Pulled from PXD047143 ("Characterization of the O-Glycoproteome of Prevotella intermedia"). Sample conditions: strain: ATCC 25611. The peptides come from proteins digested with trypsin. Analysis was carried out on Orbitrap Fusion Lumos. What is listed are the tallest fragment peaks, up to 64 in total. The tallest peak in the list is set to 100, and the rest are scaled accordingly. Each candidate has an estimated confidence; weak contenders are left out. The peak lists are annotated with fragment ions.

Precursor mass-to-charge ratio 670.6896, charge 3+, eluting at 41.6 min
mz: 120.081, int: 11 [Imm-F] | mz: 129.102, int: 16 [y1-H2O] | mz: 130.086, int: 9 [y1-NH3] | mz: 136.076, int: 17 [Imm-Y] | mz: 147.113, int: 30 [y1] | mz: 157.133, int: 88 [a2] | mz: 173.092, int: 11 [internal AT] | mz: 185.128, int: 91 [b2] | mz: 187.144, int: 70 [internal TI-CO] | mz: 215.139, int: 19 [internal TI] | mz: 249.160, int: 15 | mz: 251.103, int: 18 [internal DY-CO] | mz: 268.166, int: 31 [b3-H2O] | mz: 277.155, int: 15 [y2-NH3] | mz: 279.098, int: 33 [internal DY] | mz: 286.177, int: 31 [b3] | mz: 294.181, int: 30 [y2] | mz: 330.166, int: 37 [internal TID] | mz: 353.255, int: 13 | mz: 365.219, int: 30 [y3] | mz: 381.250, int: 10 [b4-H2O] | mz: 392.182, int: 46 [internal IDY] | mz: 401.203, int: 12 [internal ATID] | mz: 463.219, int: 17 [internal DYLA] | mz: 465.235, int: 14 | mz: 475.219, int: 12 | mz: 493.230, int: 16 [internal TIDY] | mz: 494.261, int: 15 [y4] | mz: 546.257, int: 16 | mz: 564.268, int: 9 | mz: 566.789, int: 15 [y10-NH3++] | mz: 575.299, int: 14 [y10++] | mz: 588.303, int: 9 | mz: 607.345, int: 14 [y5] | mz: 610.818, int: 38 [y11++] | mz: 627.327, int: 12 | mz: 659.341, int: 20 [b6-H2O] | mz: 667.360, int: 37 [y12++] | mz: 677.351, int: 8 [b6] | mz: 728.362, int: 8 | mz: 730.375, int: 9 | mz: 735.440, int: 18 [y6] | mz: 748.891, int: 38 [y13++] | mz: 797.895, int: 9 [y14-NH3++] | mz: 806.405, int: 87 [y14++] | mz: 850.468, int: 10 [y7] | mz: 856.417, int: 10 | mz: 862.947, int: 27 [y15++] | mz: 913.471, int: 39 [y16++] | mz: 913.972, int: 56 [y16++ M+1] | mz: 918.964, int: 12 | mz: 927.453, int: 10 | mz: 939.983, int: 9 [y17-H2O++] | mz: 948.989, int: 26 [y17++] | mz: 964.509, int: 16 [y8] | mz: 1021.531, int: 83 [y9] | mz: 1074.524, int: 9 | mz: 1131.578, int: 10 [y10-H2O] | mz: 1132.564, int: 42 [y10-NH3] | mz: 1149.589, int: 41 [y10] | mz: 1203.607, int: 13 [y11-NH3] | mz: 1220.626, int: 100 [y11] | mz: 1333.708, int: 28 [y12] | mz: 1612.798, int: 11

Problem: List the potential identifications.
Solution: IATIDYLAQGNDKLEAFK
Assignment confidence: 0.99

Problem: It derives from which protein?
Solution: 5'-Nucleotidase C-terminal domain-containing protein (CTM59_11910, A0A2M8TIY4), residues 196 to 213; it is shared, with other genes numbering 12.

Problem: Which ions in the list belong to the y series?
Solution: y1, y2, y3, y4, y5, y6, y7, y8, y9, y10, y11, y12, y13, y14, y15, y16 and y17.

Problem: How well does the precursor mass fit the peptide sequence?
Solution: The calculated m/z equals 670.6896; accordingly, the error equals 0.0 ppm.